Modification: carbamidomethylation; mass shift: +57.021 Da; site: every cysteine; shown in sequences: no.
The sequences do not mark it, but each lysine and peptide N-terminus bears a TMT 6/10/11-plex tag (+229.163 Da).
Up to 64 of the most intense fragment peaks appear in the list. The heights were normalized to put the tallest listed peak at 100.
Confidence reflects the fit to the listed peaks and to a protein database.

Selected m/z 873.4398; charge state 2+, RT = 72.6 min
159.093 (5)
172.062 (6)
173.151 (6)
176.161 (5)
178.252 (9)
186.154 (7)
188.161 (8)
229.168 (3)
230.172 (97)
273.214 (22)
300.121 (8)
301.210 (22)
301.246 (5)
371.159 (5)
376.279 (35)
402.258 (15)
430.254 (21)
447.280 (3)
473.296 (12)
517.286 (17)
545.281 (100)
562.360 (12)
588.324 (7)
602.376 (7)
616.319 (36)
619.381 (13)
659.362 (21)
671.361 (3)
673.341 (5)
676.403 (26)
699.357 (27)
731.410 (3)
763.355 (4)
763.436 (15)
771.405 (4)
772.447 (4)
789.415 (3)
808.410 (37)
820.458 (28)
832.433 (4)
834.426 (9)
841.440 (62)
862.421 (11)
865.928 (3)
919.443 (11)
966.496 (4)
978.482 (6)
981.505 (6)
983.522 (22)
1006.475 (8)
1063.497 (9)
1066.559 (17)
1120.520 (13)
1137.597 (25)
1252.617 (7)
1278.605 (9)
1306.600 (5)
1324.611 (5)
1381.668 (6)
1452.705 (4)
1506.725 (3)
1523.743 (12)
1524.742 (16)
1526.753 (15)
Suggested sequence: AEDAM[+15.9949]YGSGGWK [very strong, 99%]
Chemical formula: C71[13C]8H118N16[15N]2O24S
Calculated mass: 1744.8496 Da
Explained intensity: 72%
Bonds covered: 11 of 11
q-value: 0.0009
Neutral mass: 1744.865 Da
Order not fixed by the main ion series: none
Matched peaks: 159.093 = immonium W | 230.172 = tag ion | 273.214 = a1 | 301.210 = b1 | 376.279 = y1 | 402.258 = a2 | 430.254 = b2 | 517.286 = a3 | 545.281 = b3 | 562.360 = y2 | 588.324 = a4 | 616.319 = b4 | 619.381 = y3 | 676.403 = y4 | 699.357 = b5-CH4SO | 763.355 = b5 | 763.436 = y5 | 820.458 = y6 | 841.440 = precursor-CH4SO 2+ | 862.421 = b6-CH4SO | 919.443 = b7-CH4SO | 966.496 = y7-NH3 | 983.522 = y7 | 1006.475 = b8-CH4SO | 1063.497 = b9-CH4SO | 1066.559 = y8-CH4SO | 1120.520 = b10-CH4SO | 1137.597 = y9-CH4SO | 1306.600 = b11-CH4SO | 1381.668 = y11-CH4SO

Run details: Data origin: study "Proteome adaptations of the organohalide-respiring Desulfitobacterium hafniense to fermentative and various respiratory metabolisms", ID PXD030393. Sample source (organism): Desulfitobacterium hafniense DCB-2. The sample: strain: DCB-2; material: cells; extract: OFF-Gel peptide fraction; fraction: 01. Protease used: trypsin. Instrument: Orbitrap Fusion Lumos, HCD.